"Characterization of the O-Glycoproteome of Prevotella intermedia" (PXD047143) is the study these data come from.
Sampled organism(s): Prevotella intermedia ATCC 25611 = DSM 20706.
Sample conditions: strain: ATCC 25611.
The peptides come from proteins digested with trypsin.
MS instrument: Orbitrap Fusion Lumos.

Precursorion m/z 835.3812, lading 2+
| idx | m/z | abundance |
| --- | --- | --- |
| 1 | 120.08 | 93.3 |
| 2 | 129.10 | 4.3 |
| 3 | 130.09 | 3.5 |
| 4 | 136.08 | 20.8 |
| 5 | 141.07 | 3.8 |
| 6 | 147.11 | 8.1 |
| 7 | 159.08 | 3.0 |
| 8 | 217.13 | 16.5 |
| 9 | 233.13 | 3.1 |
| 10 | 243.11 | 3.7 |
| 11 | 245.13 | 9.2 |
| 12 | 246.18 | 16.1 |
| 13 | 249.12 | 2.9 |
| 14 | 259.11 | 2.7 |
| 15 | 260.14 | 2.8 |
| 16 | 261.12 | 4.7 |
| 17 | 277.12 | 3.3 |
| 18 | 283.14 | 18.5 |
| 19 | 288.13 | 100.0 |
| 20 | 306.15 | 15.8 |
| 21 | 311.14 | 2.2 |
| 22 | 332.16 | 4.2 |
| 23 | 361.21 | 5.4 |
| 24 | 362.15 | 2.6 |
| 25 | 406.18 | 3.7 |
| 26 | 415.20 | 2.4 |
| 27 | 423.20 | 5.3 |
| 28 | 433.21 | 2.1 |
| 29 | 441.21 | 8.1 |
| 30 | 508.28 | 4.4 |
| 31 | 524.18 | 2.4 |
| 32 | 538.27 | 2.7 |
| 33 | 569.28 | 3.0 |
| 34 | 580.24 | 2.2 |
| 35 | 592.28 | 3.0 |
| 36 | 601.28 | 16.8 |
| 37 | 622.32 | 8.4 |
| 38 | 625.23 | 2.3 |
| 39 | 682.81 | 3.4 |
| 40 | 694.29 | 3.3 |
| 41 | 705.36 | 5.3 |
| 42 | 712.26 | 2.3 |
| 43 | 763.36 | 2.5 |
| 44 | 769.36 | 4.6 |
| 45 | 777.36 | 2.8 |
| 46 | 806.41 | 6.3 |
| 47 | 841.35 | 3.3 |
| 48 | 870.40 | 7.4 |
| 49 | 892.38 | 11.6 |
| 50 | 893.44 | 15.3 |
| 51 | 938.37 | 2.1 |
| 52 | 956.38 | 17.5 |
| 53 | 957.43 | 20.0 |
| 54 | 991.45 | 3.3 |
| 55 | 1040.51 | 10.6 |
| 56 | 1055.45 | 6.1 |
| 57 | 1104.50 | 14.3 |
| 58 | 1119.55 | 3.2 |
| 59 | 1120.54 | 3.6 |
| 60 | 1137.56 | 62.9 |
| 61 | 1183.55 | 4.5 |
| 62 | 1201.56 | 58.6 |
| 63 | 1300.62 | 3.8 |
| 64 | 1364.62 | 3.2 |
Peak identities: y1 +K 147.11, y2 +V 246.18, y3 +D 361.21, y4 +F 508.28, y5 +N 622.32, y6 +M[Oxidation] 769.36, y7 +T 870.40, y8 +S 957.43, y9 +F 1104.50, y10 +P 1201.56, y10²⁺ 601.28, y11 +Y 1364.62, y11²⁺ 682.81, b2 +GT 159.08, b3 +F 306.15, y1-H2O 129.10, y1-NH3 130.09, y6-CH4SO 705.36, y7-CH4SO 806.41, y8-CH4SO 893.44, y9-CH4SO 1040.51, y10-CH4SO 1137.56, y10-H2O 1183.55, y10-CH4SO²⁺ 569.28, y10-H2O²⁺ 592.28, y11-CH4SO 1300.62, b2-H2O 141.07, b3-H2O 288.13, internal-PF-CO 217.13, internal-YP-CO 233.13, internal-PF 245.13, internal-TF 249.12, internal-YP 261.12, internal-FY-CO 283.14, internal-FY 311.14, internal-PFS 332.16, internal-PFST 433.21, internal-M[Oxidation]NFD 524.18, internal-PFSTM[Oxidation] 580.24, internal-PFSTM[Oxidation]N 694.29, imm F 120.08, imm Y 136.08
Proposed sequence: GTFYPFSTM[Oxidation]NFDVK (confidence 99%)
Chemical formula: C78H108N16O23S | Calculated mass: 1668.7494 Da | Precursor error: -0.9 ppm | Explained intensity: 86% | Cleavages seen: 12 of 13 | Observed mass: 1668.748 Da | Stretches of unproven order: G1-T2